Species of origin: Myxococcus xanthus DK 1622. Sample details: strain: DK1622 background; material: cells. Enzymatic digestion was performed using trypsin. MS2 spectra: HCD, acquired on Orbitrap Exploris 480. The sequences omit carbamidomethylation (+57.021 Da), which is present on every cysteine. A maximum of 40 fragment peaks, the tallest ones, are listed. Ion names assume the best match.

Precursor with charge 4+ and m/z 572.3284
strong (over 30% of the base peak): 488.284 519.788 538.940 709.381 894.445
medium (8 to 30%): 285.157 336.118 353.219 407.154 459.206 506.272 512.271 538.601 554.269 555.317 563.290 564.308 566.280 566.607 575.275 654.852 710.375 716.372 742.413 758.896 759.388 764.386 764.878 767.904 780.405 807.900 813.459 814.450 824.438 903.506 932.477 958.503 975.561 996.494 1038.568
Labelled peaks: {"y_7": 742.41, "y_8": 813.46, "y_10": 1038.57, "y_10^2": 519.79, "y_11^2": 555.32, "y_14^2": 654.85, "y_16^2": 767.90, "y_16^3": 512.27, "y_17^2": 824.44, "b_3": 285.16, "y_15-H2O^2": 710.38, "y_16-H2O^2": 758.90, "y_16-NH3^2": 759.39}
Proposed peptide: VNAIIKLPEGAAAPQAAEARPAK
Match probability: 90%
Other contenders: -
Mods: none
Chemical formula: C101H172N30O30
Share of listed intensity explained: 30%
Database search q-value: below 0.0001
Organism: Myxococcus xanthus
Observed mass: 2285.284 Da
Order not shown by the fragments: V1-A3, I4-K6, P8-E9, G10-A12, P14-Q15, A17-K23